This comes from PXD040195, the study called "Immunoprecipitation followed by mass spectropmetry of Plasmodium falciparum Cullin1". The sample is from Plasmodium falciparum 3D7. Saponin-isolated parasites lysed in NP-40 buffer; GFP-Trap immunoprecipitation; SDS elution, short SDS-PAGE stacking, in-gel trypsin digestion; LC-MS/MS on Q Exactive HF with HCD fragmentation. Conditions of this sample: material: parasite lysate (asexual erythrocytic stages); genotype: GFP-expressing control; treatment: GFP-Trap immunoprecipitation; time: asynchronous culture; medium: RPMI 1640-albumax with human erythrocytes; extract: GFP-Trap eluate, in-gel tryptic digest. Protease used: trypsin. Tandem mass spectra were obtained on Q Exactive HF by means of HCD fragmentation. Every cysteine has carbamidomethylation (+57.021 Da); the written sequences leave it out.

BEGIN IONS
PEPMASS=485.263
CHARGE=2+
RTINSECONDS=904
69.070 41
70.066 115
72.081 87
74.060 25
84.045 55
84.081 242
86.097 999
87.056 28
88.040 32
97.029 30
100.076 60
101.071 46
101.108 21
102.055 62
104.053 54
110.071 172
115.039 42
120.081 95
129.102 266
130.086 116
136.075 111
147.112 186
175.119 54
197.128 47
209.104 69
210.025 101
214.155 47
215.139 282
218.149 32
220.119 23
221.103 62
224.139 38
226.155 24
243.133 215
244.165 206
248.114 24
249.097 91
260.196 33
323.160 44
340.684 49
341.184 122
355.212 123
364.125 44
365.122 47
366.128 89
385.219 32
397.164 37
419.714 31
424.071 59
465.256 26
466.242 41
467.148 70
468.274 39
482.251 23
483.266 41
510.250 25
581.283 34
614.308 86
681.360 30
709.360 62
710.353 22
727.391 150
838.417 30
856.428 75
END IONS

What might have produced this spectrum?
IELMQHAK
Estimated confidence: confident, 99%
Alternative assignments: n/a

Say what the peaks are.
immonium E-H2O: 84.045
immonium K-NH3: 84.081
immonium L/I: 86.097
immonium Q: 101.071
immonium K: 101.108
immonium E: 102.055
immonium M: 104.053
immonium H: 110.071
y1-H2O: 129.102
y1-NH3: 130.086
y1: 147.112
int. HA: 209.104
a2: 215.139
y2: 218.149
b2: 243.133
int. MQH: 397.164
y7-H2O++: 419.714
y4-H2O: 465.256
y4-NH3: 466.242
y4: 483.266
int. LMQH: 510.250
y5: 614.308
y6: 727.391
y7-H2O: 838.417
y7: 856.428

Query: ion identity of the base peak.
The ion immonium L/I gives the peak at m/z 86.097; it corresponds to the immonium ion of leucine or isoleucine.